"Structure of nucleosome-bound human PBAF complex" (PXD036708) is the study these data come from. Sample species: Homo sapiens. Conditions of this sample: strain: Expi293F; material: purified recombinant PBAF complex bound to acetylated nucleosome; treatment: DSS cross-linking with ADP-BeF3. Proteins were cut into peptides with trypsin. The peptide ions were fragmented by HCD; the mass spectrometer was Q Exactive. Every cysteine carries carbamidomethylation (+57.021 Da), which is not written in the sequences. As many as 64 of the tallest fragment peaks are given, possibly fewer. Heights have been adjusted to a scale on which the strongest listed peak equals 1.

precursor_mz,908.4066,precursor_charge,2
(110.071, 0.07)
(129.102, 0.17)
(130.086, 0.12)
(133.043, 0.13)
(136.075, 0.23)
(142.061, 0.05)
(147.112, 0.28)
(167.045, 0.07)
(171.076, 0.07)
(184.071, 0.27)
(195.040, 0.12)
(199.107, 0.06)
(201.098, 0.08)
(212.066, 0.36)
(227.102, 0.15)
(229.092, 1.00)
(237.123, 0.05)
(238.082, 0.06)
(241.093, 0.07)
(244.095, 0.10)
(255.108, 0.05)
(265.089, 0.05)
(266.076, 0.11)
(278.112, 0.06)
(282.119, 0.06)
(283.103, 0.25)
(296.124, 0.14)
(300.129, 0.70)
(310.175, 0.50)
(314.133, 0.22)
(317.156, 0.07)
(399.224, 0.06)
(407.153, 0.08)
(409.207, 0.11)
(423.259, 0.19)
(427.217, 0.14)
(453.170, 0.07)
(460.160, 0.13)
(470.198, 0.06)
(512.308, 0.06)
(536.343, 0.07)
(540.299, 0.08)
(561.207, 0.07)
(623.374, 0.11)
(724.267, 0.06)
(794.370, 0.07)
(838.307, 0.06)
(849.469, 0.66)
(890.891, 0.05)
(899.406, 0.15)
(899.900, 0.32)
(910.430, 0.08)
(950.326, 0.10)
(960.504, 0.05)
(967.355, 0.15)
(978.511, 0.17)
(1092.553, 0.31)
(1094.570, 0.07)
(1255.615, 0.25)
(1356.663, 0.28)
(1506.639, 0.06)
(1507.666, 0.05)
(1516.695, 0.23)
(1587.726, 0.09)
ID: NNACTYNEPESLIYK (confidence 99%)
PTMs: only the fixed ones
Formula: C78H118N20O28S
Calculated mass: 1814.8145 Da
Share of listed intensity explained: 82%
Bond coverage: 12 of 14
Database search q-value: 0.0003
Peptide ends: one end was not made by the enzyme
Peaks accounted for: y1 147.11; y2 310.18; y3 423.26; y4 536.34; y5 623.37; y7 849.47; y8 978.51; y9 1092.55; y10 1255.62; y11 1356.66; y12 1516.70; y13 1587.73; y13^2 794.37; b2 229.09; b3 300.13; b4 460.16; b5 561.21; b6 724.27; b7 838.31; b8 967.36; b13 1506.64; y1-18 129.10; y1-17 130.09; y8-18 960.50; b2-17 212.07; b3-18 282.12; b3-17 283.10; b8-17 950.33; a2 201.10; precursor-18^2 899.41; precursor-17^2 899.90; int(EP-28) 199.11; int(EP) 227.10; int(YN) 278.11; int(PES-18) 296.12; int(PES) 314.13; int(YNE) 407.15; int(PESL) 427.22; int(PESLI) 540.30; immonium C(cam) 133.04; immonium Y 136.08